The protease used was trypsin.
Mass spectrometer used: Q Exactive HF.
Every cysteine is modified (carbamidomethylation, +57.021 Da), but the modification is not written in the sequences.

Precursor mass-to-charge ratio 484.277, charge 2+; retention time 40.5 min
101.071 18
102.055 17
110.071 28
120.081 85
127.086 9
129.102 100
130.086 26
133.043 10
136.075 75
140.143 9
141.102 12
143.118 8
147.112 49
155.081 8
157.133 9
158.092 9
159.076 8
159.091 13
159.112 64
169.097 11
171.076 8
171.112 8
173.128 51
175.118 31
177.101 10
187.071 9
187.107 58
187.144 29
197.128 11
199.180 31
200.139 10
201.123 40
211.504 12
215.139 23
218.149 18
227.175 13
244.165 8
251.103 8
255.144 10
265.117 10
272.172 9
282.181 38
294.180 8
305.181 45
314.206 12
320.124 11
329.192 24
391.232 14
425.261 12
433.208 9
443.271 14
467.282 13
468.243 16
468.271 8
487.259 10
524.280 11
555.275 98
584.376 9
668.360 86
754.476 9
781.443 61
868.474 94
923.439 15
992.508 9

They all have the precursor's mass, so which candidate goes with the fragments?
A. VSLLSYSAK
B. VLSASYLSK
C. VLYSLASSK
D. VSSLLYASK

The answer is VSLLSYSAK, option A. Looking at matched b and y ions, we get 9 for A, 3 for B, 2 for C and 7 for D.

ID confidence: 0.99
Ions assigned: 129.102 (y(1)-H2O) | 130.086 (y(1)-NH3) | 136.075 (imm(Y)) | 147.112 (y(1)) | 159.076 (internal SA) | 159.112 (a(2)) | 169.097 (b(2)-H2O) | 187.107 (b(2)) | 199.180 (internal LL-CO) | 200.139 (y(2)-H2O) | 201.123 (y(2)-NH3) | 218.149 (y(2)) | 227.175 (internal LL) | 251.103 (internal SY) | 282.181 (b(3)-H2O) | 305.181 (y(3)) | 314.206 (internal SLL) | 468.243 (y(4)) | 555.275 (y(5)) | 668.360 (y(6)) | 781.443 (y(7)) | 868.474 (y(8))